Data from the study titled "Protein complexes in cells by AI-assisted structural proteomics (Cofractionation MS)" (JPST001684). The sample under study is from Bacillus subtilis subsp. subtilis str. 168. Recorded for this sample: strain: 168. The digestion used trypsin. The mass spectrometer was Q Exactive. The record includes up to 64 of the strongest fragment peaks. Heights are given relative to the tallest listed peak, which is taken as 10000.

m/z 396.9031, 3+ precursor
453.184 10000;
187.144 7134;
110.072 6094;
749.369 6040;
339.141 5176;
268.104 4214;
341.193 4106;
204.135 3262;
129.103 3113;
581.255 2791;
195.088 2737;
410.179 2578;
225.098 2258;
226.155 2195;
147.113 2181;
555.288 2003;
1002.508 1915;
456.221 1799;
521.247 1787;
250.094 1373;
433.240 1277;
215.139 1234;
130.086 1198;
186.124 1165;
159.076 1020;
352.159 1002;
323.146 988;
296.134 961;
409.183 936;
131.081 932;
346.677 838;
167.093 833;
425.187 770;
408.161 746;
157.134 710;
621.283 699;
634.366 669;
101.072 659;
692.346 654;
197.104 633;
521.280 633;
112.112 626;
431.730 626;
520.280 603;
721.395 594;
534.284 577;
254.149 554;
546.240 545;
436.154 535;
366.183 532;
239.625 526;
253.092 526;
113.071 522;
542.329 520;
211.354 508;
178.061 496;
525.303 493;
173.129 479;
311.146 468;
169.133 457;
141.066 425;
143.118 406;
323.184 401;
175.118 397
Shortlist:
1) KTVVNITSGAAK 90%
Mods: none | Elemental formula: C51H93N15O17 | Calculated mass: 1187.6874 Da | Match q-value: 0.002 | Order taken from the database: K1-N5, S8-A11
Assigned peaks:
453.184 10000 ?;
187.144 7134 ?;
110.072 6094 ?;
749.369 6040 ?;
339.141 5176 ?;
268.104 4214 ?;
341.193 4106 ?;
204.135 3262 ?;
129.103 3113 y1-H2O;
581.255 2791 ?;
195.088 2737 ?;
410.179 2578 ?;
225.098 2258 ?;
226.155 2195 ?;
147.113 2181 y1;
555.288 2003 ?;
1002.508 1915 ?;
456.221 1799 ?;
521.247 1787 ?;
250.094 1373 ?;
433.240 1277 y5;
215.139 1234 ?;
130.086 1198 y1-NH3;
186.124 1165 ?;
159.076 1020 ?;
352.159 1002 ?;
323.146 988 ?;
296.134 961 ?;
409.183 936 ?;
131.081 932 ?;
346.677 838 ?;
167.093 833 ?;
425.187 770 ?;
408.161 746 ?;
157.134 710 ?;
621.283 699 ?;
634.366 669 ?;
101.072 659 ?;
692.346 654 ?;
197.104 633 ?;
521.280 633 ?;
112.112 626 ?;
431.730 626 ?;
520.280 603 ?;
721.395 594 ?;
534.284 577 y6;
254.149 554 ?;
546.240 545 ?;
436.154 535 ?;
366.183 532 ?;
239.625 526 ?;
253.092 526 ?;
113.071 522 ?;
542.329 520 b5;
211.354 508 ?;
178.061 496 ?;
525.303 493 b5-NH3;
173.129 479 ?;
311.146 468 ?;
169.133 457 ?;
141.066 425 ?;
143.118 406 ?;
323.184 401 ?;
175.118 397 ?